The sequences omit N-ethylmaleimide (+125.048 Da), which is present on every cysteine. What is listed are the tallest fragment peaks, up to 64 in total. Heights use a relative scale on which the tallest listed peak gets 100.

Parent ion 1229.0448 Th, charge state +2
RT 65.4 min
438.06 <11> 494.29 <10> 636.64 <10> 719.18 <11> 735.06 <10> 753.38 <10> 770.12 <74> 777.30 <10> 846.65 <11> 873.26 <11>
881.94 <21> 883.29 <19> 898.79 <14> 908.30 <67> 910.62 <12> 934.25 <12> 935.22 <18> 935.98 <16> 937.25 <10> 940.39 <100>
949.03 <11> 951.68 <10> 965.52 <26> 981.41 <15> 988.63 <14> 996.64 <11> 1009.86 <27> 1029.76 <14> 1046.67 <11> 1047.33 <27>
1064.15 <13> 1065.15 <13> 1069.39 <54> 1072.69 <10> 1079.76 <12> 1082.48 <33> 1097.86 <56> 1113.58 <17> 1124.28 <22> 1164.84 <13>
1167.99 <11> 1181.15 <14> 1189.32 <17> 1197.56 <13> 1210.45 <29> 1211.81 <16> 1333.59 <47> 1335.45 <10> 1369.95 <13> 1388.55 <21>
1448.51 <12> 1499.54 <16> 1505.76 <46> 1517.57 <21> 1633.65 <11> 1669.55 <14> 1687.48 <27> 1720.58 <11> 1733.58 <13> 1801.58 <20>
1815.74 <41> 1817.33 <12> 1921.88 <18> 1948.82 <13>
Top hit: VYTGDGGSSQGDTYEGINFAGAYK [firm]
Modifications: none; Elemental formula: C107H153N27O40; Calculated mass: 2456.0768 Da; Intensity explained: 53%; Bond coverage: 15 of 23; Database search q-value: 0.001; Order not fixed by the main ion series: V1-Y2, G4-D5, G6-S8, T13-Y14, G21-K24
Fragment ions: {"438.06": "y4", "719.18": "b8-H2O", "753.38": "y14(2+) or y7-NH3", "770.12": "y7", "883.29": "y8", "934.25": "b10-H2O", "935.22": "b10-NH3", "940.39": "y9", "981.41": "a11", "1047.33": "y21(2+)", "1069.39": "y10", "1097.86": "y22(2+)", "1124.28": "b12", "1333.59": "y12", "1388.55": "b14", "1448.51": "y13", "1499.54": "b15-H2O", "1505.76": "y14", "1517.57": "b15", "1633.65": "y15", "1669.55": "b17-H2O", "1687.48": "b17", "1720.58": "y16", "1801.58": "b18", "1921.88": "y19", "1948.82": "b19"}

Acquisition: Protease: trypsin. MS instrument: Orbitrap Fusion Lumos | fragmentation: CID. Low-resolution MS/MS; allow 0.5 m/z on fragment masses.